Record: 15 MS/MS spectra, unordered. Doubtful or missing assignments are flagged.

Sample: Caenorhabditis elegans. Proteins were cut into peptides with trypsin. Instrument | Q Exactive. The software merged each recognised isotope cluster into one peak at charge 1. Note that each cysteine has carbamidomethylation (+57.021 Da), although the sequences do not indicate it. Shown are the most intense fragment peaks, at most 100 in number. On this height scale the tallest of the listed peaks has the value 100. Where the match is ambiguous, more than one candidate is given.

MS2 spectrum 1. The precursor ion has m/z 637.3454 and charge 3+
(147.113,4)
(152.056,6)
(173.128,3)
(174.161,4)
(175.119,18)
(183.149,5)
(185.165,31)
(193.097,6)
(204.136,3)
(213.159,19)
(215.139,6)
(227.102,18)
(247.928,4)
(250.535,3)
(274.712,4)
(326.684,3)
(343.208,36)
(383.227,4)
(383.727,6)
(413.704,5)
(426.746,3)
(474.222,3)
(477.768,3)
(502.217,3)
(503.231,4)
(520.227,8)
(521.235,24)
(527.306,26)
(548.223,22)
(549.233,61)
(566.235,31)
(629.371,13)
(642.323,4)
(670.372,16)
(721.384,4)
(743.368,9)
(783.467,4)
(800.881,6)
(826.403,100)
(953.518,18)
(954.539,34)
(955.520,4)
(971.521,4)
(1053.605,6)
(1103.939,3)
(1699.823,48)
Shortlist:
* RMPAITLSTLPSPSDPAR (90%)
Mass error: +2.7 ppm
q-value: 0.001
Taxon: Caenorhabditis elegans
What each peak is:
175.119: y1
326.684: b6-18^2
343.208: y3
383.227: b7-18^2
413.704: y8^2
426.746: b8-18^2
642.323: y6
670.372: b6
783.467: b7
826.403: y8
953.518: b9-18
971.521: b9

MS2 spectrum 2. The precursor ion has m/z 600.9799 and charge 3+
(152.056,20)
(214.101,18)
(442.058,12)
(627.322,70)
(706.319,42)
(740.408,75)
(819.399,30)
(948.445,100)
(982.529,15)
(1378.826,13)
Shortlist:
* RVDDGYLEIISLHDR (90%)
Mass error: +0.7 ppm
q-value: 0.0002
What each peak is:
627.322: y5
706.319: b6
740.408: y6
819.399: b7
948.445: b8
982.529: y8

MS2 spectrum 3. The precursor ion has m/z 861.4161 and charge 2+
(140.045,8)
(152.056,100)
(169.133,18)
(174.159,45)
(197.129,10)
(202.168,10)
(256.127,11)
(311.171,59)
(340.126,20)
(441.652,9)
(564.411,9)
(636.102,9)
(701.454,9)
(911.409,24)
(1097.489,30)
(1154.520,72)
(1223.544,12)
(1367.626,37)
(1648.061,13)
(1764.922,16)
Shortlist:
* SAPVNVGWGSESTQFR (90%)
Mass error: +0.4 ppm
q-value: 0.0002
Taxon: Caenorhabditis elegans
What each peak is:
256.127: b3
311.171: internal PVN
911.409: y8
1097.489: y9
1154.520: y10
1367.626: y12

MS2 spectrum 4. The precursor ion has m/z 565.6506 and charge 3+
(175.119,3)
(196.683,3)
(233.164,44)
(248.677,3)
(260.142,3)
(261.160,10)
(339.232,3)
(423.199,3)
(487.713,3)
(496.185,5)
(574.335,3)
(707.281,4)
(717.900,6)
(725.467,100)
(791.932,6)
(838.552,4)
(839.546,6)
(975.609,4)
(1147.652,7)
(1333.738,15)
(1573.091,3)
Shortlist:
* IFTWGDHLPNIILR (99%)
Mass error: -0.3 ppm
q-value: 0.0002
Taxon: Caenorhabditis elegans
What each peak is:
175.119: y1
233.164: a2
261.160: b2
423.199: internal GDHL
574.335: y10^2
717.900: y12^2
725.467: y6
838.552: y7
975.609: y8
1147.652: y10
1333.738: y11

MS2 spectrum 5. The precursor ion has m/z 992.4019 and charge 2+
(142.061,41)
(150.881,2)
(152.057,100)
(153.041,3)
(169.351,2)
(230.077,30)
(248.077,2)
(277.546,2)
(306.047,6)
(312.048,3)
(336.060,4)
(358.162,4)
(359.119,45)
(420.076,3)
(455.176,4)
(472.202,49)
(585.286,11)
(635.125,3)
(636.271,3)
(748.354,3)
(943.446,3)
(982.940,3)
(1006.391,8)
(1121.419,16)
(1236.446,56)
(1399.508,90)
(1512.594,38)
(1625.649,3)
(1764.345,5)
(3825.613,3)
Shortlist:
* NDELLYDDQEDEDNEK (90%)
Mass error: +1.4 ppm
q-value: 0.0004
Taxon: Caenorhabditis elegans
What each peak is:
230.077: b2
358.162: internal DEL
359.119: b3
455.176: b4-17
472.202: b4
585.286: b5
748.354: b6
1006.391: y8
1121.419: y9
1236.446: y10
1399.508: y11
1512.594: y12

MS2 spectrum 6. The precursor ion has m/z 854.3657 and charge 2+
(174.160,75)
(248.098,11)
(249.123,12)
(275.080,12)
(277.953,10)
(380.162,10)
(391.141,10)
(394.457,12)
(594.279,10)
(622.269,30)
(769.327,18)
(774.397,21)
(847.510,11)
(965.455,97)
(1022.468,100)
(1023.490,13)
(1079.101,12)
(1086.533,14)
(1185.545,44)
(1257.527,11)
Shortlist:
* FTCNYGPVFASCER (90%)
Mass error: -0.7 ppm
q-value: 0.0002
Taxon: Caenorhabditis elegans
What each peak is:
249.123: b2
275.080: internal CN
391.141: b3-18
622.269: y5
769.327: y6
965.455: y8
1022.468: y9
1185.545: y10

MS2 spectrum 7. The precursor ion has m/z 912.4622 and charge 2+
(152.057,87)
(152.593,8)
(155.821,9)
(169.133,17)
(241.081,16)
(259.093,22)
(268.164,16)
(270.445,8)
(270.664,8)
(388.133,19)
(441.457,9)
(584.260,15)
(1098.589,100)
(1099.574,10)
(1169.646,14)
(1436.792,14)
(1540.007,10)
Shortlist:
* (ac)-SEEPVAAPGTISHPVYK (90%)
Mass error: -0.2 ppm
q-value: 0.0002
Taxon: Caenorhabditis elegans
What each peak is:
241.081: b2-18
259.093: b2
268.164: internal PVA
388.133: b3
584.260: b5
1098.589: y10
1169.646: y11
1436.792: y14

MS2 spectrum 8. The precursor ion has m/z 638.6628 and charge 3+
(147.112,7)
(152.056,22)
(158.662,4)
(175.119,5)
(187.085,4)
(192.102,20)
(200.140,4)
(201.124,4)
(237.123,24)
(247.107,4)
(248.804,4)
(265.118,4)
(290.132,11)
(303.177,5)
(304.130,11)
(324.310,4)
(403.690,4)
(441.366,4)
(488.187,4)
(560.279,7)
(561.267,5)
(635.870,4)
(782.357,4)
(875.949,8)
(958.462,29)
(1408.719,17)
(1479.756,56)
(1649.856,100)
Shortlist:
* YTGIATGFRTTIAEEGAR (90%)
Mass error: +1.2 ppm
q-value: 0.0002
What each peak is:
175.119: y1
237.123: a2
247.107: b2-18
265.118: b2
303.177: y3
304.130: b3-18
561.267: y5
875.949: y17^2
1408.719: y13
1479.756: y14
1649.856: y16

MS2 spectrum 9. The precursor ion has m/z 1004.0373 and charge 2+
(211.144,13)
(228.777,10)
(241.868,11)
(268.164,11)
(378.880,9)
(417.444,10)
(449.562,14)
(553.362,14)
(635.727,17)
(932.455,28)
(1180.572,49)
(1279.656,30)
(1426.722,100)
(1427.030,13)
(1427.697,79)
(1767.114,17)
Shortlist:
* SLGPLIFVFTGSGNVSQGAR (60%)
What each peak is:
211.144: internal PL
268.164: internal LGP
932.455: y10
1180.572: y12
1279.656: y13
1426.722: y14

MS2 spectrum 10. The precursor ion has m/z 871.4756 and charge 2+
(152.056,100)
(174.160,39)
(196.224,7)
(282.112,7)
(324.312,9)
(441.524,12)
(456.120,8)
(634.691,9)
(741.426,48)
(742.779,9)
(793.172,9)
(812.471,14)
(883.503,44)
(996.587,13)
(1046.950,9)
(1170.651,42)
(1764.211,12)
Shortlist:
* ASLSGGVSSLAAPISTAPR (90%)
Mass error: -0.2 ppm
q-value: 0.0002
Taxon: Caenorhabditis elegans
What each peak is:
741.426: y7
812.471: y8
883.503: y9
996.587: y10
1170.651: y12

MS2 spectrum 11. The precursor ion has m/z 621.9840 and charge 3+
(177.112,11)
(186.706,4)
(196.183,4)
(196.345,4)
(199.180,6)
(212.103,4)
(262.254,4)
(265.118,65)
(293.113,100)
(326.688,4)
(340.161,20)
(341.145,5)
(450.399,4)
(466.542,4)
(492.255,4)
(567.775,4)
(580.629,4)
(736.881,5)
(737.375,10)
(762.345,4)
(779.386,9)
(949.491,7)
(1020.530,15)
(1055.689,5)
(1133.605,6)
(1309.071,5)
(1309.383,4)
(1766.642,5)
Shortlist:
* YEVPNQIAGIHFSFNK (90%)
Mass error: -0.7 ppm
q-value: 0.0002
Taxon: Caenorhabditis elegans
What each peak is:
212.103: internal PN
265.118: a2
293.113: b2
340.161: internal PNQ
736.881: y13^2
762.345: y6-17
779.386: y6
949.491: y8
1020.530: y9
1133.605: y10

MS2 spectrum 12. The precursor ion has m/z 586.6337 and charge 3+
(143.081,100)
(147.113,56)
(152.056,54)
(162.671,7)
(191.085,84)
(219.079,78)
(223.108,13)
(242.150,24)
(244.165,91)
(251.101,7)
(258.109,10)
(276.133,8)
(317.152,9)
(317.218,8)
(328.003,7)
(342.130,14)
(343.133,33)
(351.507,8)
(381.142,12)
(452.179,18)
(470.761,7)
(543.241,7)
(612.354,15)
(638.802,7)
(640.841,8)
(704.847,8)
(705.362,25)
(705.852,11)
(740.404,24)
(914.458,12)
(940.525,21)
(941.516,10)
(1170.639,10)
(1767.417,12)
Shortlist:
* SMIQEGTASIQSQHLK (90%)
Mass error: +0.8 ppm
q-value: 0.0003
Taxon: Caenorhabditis elegans
What each peak is:
147.113: y1
191.085: a2
219.079: b2
470.761: y8^2
612.354: y5
640.841: y12-18^2
705.362: y13-17^2
740.404: y6
940.525: y8

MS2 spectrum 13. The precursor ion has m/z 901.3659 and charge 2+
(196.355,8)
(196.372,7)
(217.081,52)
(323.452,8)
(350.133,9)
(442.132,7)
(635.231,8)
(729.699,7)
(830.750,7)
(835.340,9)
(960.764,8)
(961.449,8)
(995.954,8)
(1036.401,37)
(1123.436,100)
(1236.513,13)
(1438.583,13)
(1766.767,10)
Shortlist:
* SEFSDLSGGDSDEEAEK (90%)
Mass error: -0.1 ppm
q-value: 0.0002
Taxon: Caenorhabditis elegans
What each peak is:
217.081: b2
350.133: internal FSD
1036.401: y10
1123.436: y11
1236.513: y12
1438.583: y14

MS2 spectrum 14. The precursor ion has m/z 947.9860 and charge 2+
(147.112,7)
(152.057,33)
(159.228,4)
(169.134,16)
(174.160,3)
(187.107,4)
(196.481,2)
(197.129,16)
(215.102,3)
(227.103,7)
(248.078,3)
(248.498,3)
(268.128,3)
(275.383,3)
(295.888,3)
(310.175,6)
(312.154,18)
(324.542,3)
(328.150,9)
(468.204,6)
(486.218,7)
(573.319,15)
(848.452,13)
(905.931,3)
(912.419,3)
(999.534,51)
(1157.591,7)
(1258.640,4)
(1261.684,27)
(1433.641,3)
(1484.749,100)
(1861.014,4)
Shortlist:
* DVPVPETSAPTVEPTVEK (90%)
Mass error: +0.2 ppm
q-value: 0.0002
Taxon: Caenorhabditis elegans
What each peak is:
147.112: y1
169.134: internal VP-28
187.107: a2
197.129: internal VP
215.102: b2
227.103: internal PE
312.154: b3
328.150: internal PET
486.218: internal PETSA
573.319: y5
999.534: y9
1157.591: y11
1258.640: y12
1484.749: y14

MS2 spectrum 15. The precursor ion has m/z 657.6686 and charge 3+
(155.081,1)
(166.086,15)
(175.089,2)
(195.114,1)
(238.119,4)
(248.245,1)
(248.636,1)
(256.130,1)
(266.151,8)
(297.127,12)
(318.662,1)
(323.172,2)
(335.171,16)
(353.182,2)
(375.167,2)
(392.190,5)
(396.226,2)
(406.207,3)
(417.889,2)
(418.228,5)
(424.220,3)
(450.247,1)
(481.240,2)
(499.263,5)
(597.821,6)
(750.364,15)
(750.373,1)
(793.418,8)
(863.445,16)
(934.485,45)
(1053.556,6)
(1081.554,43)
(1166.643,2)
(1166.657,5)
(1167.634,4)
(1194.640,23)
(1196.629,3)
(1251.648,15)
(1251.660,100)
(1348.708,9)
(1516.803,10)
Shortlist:
* (ac)-MDLFDLIFPPPPQSPSK (90%)
Mass error: -1.0 ppm
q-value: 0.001
Taxon: Caenorhabditis elegans
What each peak is:
418.228: y4
597.821: y11^2
934.485: y9
1081.554: y10
1194.640: y11